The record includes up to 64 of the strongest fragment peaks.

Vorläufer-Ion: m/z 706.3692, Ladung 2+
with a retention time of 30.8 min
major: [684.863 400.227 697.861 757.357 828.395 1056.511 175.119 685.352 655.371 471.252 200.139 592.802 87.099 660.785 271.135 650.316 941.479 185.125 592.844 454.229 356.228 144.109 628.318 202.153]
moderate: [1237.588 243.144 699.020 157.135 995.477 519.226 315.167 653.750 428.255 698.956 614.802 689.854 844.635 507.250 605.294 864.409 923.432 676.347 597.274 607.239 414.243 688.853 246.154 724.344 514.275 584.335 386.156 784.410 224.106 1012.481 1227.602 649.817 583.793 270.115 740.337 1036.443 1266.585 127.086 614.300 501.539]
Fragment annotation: none made
Proposed peptide: no peptide assigned
Neutral mass: 1410.724 Da

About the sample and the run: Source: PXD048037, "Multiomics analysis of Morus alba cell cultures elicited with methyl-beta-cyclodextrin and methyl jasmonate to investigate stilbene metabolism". This one is from Morus alba. Sample details: material: suspension culture cells; extract: total protein, phenol extraction, tryptic digest. The protein sample was treated with trypsin for digestion. Acquisition: CID on 6550 iFunnel Q-TOF LC/MS.